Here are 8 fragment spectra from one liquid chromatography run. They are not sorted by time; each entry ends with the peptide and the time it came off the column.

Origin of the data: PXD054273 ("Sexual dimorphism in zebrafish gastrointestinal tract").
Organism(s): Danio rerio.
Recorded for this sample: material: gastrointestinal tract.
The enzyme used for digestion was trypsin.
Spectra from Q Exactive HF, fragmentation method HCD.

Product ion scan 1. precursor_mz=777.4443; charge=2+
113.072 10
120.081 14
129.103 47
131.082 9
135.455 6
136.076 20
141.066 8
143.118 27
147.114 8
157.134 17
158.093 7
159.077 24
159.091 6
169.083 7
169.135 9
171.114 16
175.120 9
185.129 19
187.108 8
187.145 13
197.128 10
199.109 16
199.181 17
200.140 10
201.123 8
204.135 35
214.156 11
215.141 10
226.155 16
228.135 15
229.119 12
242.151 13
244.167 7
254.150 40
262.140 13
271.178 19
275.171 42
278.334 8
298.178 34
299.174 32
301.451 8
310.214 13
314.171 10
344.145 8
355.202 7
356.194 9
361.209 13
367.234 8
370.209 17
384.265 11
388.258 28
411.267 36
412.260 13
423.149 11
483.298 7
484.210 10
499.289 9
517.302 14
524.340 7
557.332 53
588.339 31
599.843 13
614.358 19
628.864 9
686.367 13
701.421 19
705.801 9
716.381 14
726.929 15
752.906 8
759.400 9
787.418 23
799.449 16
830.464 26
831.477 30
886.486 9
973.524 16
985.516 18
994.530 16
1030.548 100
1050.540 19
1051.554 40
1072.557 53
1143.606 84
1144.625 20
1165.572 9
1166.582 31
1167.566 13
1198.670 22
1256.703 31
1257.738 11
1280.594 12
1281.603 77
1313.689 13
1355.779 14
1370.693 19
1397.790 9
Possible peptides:
1. TPVLLGSVAHQIYR | 99%
Explained peaks:
y9	1030.548
y10	1143.606
b4	411.267
b3	298.178
y11	1256.703
y6	787.418
b12-H2O	1198.670
Y immonium	136.076
a2	171.114
b2	199.109
y8	973.524
y13++	726.929
y12	1355.779
y5	716.381
internal PVL	310.214
b12-H2O++	599.843
y7	886.486
y11++	628.864
y1	175.120
y1-NH3	158.093
b5	524.340
Retention time: 62.2 min

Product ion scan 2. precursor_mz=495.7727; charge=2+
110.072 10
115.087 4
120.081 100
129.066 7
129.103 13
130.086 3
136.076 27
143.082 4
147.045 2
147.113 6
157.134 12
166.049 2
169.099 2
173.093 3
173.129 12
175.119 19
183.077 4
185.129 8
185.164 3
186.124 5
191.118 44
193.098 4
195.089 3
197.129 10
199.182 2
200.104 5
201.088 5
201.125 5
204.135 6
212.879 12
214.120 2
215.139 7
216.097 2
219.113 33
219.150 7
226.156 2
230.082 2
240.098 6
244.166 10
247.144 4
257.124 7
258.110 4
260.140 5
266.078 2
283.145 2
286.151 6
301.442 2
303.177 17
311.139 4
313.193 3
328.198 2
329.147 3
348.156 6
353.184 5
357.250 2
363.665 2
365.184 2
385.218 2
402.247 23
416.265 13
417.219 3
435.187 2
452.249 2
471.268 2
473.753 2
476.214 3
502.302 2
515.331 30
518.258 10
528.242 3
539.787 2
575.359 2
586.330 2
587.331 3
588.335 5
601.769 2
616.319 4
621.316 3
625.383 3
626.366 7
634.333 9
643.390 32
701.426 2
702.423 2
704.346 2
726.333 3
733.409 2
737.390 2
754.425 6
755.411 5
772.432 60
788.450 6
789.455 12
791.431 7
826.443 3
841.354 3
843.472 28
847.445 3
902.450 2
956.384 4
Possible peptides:
1. FAEQLVQR | 99%
Explained peaks:
F immonium	120.081
y6	772.432
a2	191.118
b2	219.113
y5	643.390
y4	515.331
y7	843.472
y3	402.247
y1	175.119
y2	303.177
y5-NH3	626.366
y6-H2O	754.425
y2-NH3	286.151
internal EQ-H2O	240.098
b3	348.156
y6-NH3	755.411
internal AE	201.088
internal AE-H2O	183.077
internal EQ	258.110
y7-NH3	826.443
b4	476.214
internal AEQ	329.147
internal AE-CO	173.093
y3-NH3	385.218
Retention time: 25.8 min

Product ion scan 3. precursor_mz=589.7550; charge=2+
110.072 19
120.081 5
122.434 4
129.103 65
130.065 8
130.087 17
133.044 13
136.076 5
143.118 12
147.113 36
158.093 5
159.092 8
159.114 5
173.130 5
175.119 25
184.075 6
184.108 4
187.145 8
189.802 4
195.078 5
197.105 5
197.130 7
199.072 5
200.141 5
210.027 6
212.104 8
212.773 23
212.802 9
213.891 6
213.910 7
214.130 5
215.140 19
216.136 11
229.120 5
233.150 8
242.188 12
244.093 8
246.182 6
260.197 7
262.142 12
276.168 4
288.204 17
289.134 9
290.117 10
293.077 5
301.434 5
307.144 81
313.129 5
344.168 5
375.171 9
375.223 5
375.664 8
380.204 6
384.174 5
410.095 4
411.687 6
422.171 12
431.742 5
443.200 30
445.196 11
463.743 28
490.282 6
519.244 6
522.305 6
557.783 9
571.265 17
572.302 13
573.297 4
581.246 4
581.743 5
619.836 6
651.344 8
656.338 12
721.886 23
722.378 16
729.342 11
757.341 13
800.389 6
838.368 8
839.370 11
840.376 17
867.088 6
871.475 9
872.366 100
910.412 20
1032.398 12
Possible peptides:
1. GRNDQWDC[Carbamidomethyl]K | 99%
Explained peaks:
b7	872.366
y2	307.144
y1-H2O	129.103
y1	147.113
b4	443.200
b5	571.265
y1-NH3	130.087
C(cam) immonium	133.044
b6	757.341
y3	422.171
b8	1032.398
a6	729.342
y2-NH3	290.117
y2-H2O	289.134
W immonium	159.092
b2-NH3	197.105
precursor-NH3++ 13C	581.743
b2	214.130
precursor-NH3++	581.246
Retention time: 9.2 min

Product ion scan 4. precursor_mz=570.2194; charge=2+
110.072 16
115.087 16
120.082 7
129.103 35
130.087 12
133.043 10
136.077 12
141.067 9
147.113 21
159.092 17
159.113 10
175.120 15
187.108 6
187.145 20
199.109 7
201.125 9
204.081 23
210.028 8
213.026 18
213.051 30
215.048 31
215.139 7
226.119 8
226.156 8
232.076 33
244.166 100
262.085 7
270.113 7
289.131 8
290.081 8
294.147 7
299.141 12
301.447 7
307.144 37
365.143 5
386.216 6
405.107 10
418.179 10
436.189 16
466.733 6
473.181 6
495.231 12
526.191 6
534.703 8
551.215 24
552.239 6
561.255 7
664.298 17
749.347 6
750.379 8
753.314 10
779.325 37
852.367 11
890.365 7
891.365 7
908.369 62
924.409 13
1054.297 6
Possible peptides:
1. AC[Carbamidomethyl]EDIDEC[Carbamidomethyl]K | 99%
Explained peaks:
y7	908.369
y6	779.325
y2	307.144
y1-H2O	129.103
b2	232.076
y4	551.215
a2	204.081
y1	147.113
y5	664.298
y3	436.189
y1-NH3	130.087
y3-H2O	418.179
C(cam) immonium	133.043
internal C[Carbamidomethyl]ED	405.107
y8++	534.703
y2-H2O	289.131
y7-H2O 13C	891.365
y7-H2O	890.365
y8-NH3++	526.191
Retention time: 10.0 min

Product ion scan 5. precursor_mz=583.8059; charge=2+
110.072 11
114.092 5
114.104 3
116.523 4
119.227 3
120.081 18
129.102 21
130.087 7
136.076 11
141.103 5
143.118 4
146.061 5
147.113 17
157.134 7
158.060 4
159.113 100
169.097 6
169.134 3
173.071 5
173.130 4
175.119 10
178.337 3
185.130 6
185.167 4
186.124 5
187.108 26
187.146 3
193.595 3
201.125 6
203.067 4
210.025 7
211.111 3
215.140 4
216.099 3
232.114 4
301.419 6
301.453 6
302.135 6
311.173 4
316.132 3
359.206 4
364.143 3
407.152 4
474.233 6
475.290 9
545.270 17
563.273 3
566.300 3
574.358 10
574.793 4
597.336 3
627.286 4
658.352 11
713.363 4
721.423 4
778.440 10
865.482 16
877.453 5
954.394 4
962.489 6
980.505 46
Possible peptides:
1. SVDSGFVNTLK | 99%
Explained peaks:
a2	159.113
y9	980.505
b2	187.108
y1-H2O	129.102
F immonium	120.081
y1	147.113
y8	865.482
y7	778.440
y5	574.358
y4	475.290
y1-NH3	130.087
y9-H2O	962.489
b3	302.135
b2-H2O	169.097
y6	721.423
precursor-H2O++	574.793
internal DS	203.067
internal TL	215.140
internal TL-CO	187.146
internal NT	216.099
Retention time: 41.1 min

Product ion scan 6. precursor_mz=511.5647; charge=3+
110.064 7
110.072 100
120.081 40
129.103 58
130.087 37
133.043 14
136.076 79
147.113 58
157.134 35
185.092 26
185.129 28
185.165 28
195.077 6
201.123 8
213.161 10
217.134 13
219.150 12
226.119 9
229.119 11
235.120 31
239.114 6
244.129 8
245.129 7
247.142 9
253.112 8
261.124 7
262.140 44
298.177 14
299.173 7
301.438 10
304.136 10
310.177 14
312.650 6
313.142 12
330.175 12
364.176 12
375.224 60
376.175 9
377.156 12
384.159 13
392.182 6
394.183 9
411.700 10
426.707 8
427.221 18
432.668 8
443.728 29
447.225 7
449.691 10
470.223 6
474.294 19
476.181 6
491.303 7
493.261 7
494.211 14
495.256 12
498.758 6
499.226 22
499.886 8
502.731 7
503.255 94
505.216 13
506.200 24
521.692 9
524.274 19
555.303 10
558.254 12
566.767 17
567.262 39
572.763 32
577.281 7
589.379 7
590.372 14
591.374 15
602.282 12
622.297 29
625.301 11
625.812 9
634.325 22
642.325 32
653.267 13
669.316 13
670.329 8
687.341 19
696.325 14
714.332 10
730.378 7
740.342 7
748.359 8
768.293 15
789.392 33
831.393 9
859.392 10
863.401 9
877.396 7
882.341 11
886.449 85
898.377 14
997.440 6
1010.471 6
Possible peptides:
1. QQHEFDNC[Carbamidomethyl]VLDK | 99%
Explained peaks:
H immonium	110.072
y3	375.224
y1	147.113
y1-H2O	129.103
y2	262.140
F immonium	120.081
y1-NH3	130.087
b4-NH3	506.200
y5	634.325
y4	474.294
b6-NH3	768.293
C(cam) immonium	133.043
b5-NH3	653.267
b6-H2O++	384.159
b4-H2O	505.216
b3-NH3	377.156
b7-NH3	882.341
b3	394.183
b3-H2O	376.175
y7	863.401
b8-NH3++	521.692
y6	748.359
y2-H2O	244.129
b4-H2O++	253.112
b2-H2O	239.114
y8	1010.471
Probably mixed in: HPFFGQYK, charge 2, m/z 512.26; its peaks: b2 235.120, y2 310.177, y4 495.256, y5 642.325, y6 789.392, b7 877.396, y7 886.449
Retention time: 24.1 min

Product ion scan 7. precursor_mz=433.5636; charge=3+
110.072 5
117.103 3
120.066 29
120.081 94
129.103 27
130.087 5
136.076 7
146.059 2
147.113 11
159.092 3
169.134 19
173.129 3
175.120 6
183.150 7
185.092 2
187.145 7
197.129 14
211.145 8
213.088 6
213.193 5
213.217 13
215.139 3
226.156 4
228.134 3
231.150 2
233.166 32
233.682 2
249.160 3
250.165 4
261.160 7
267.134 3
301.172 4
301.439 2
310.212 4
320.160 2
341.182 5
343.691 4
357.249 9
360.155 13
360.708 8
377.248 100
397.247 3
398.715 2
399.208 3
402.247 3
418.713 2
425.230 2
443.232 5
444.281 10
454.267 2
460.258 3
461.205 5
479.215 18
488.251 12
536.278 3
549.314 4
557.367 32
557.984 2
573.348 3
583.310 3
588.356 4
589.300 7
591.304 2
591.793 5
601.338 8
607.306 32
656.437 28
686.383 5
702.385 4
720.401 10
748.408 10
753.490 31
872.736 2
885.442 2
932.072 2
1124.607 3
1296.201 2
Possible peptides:
1. VQWAQHFINR | 99%
Explained peaks:
F immonium	120.081
y1	175.120
y7++	443.232
y5	686.383
H immonium	110.072
y9-NH3++	591.793
y5++	343.691
y4	549.314
W immonium	159.092
y8++	536.278
y3	402.247
b2	228.134
y6-NH3++	399.208
Retention time: 43.1 min

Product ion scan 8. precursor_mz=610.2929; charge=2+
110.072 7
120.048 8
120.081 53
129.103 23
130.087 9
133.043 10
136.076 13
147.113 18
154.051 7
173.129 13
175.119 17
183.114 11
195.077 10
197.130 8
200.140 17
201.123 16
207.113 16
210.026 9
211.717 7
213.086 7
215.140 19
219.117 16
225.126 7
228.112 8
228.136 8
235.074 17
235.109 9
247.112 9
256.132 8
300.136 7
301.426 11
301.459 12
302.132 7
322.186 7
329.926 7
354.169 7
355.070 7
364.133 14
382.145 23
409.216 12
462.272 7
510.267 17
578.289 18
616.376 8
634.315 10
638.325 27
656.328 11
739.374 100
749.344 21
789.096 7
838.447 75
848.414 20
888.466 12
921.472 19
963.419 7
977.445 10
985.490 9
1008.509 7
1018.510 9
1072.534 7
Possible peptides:
1. FSM[Oxidation]VTQTSFR | 99%
Explained peaks:
y6	739.374
y7	838.447
F immonium	120.081
y5	638.325
b3	382.145
precursor-CH4SO++	578.289
y1	175.119
internal SM[Oxidation]	235.074
y4	510.267
internal M[Oxidation]V-CO	219.117
internal VT	201.123
a2	207.113
b3-H2O	364.133
internal VT-CO	173.129
y3	409.216
internal VT-H2O	183.114
internal M[Oxidation]V	247.112
y8	985.490
b2	235.109
y9-CH4SO	1008.509
y2	322.186
Retention time: 29.5 min